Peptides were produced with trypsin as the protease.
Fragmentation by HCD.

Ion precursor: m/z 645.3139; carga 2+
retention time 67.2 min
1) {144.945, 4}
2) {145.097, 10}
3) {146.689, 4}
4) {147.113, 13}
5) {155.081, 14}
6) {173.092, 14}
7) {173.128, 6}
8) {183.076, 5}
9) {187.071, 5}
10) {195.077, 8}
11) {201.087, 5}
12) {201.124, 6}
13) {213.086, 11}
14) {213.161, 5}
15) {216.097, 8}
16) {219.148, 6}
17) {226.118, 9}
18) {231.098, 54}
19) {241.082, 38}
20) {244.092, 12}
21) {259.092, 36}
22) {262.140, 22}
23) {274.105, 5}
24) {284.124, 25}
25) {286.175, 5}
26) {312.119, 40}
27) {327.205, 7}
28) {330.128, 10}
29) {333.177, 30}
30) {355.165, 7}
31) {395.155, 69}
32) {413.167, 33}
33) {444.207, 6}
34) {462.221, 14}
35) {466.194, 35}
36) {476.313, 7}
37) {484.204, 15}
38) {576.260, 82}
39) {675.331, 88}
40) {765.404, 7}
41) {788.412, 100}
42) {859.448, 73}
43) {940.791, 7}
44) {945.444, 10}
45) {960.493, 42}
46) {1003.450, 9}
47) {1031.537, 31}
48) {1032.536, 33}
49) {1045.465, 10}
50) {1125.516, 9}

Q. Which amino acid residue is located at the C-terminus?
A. K (lysine).

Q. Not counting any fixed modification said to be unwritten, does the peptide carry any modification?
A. No reportable modification.

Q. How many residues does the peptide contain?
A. Peptide length = 12 residues.

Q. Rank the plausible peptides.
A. EEATALVNEADK, very high, 99%

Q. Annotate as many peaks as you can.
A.
147.113: y1
262.140: y2
333.177: y3
462.221: y4
576.260: y5
675.331: y6
788.412: y7
859.448: y8
960.493: y9
1031.537: y10
259.092: b2
330.128: b3
444.207: y4-H2O
241.082: b2-H2O
312.119: b3-H2O
413.167: b4-H2O
484.204: b5-H2O
1125.516: b11-H2O
231.098: a2
145.097: int AT-CO
155.081: int AT-H2O
173.092: int AT
183.076: int EA-H2O
187.071: int AD
201.087: int EA
213.161: int LV
216.097: int NE-CO
244.092: int NE
286.175: int TAL
1032.536: y10 iso1

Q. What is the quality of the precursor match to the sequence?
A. The theoretical value, m/z 645.3146, yields a relative error of -1.1 ppm.

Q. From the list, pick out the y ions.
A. y1, y2, y3, y4, y5, y6, y7, y8, y9 and y10.

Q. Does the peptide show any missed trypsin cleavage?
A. Zero.